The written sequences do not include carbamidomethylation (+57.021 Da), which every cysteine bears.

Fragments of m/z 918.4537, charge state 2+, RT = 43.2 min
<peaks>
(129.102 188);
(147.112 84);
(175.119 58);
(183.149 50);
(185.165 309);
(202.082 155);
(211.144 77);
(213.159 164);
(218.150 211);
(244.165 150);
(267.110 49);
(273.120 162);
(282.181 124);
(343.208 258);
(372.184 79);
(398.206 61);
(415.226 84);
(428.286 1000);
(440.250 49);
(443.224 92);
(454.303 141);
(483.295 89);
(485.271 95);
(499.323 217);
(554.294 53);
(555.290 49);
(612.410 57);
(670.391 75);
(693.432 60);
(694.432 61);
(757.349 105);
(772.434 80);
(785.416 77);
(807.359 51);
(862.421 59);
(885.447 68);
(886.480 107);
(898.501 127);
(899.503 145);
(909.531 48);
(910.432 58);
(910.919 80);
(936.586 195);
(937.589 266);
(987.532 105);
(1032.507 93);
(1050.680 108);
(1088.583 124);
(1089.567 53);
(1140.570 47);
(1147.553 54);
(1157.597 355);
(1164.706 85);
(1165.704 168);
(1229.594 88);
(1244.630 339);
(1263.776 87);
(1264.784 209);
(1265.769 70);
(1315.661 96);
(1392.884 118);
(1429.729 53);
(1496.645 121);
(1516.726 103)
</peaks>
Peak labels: 129.102 y1-H2O; 147.112 y1; 185.165 a2; 213.159 b2; 218.150 y2; 273.120 int. SNA; 282.181 b3-H2O; 372.184 int. VSNA; 428.286 y4; 443.224 y8-NH3++; 485.271 b5; 554.294 b6-H2O; 885.447 y8-NH3
First choice: IVSNASCTTNCLSPLAK
Confidence: 0.90
Modifications: only the fixed ones
Molecular formula: C75H130N22O27S2
Calculated monoisotopic mass: 1834.8917 Da
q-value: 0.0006
Species: Mus musculus
Neutral mass: 1834.893 Da
Likely interfering peptide: AGSNLKVDIPISGKPLPK, charge 2, m/z 917.54; its peaks: 244.165 y2; 454.303 y4; 670.391 b7; 785.416 b8; 898.501 b9; 936.586 y9

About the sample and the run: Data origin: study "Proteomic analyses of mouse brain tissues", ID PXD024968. Biological source: Mus musculus. Protein digestion was performed with trypsin. Setup: Q Exactive HF, HCD.